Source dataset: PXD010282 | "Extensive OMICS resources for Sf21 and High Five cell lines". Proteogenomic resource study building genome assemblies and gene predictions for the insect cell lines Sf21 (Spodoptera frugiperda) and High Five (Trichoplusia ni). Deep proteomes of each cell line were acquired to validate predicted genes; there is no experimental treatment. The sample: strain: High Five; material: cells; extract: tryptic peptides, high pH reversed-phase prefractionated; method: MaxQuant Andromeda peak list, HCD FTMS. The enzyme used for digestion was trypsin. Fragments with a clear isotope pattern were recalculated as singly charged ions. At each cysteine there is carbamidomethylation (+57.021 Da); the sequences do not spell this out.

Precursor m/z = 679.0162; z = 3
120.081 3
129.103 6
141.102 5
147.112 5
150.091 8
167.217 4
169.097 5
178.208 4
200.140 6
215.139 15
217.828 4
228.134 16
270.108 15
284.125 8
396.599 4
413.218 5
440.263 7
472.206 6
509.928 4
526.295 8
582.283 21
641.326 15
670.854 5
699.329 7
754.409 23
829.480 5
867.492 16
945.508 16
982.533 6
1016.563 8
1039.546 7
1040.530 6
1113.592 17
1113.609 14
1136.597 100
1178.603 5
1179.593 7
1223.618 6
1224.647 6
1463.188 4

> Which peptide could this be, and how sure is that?
LNDELNLSPGDIIDIHEK, 99%

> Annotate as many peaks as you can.
1136.597 → y10
754.409 → y6
867.492 → y7
228.134 → b2
641.326 → y5
270.108 → internal PGD
526.295 → y4
699.329 → b6
1039.546 → y9
982.533 → y8
472.206 → b4
129.103 → y1-H2O
1223.618 → y11
200.140 → a2
147.112 → y1
413.218 → y3

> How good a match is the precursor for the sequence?
The m/z should be 679.0163 in theory, so the error is -0.1 ppm.

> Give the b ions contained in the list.
b2, b4 and b6.

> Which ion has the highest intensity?
Identity of m/z 1136.597: y10 - the last 10 residues (PGDIIDIHEK), charge 1+.

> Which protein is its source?
Nostrin isoform X1 (LOC113495724, A0A7E5VQ22, Trichoplusia ni), residues 654 to 671.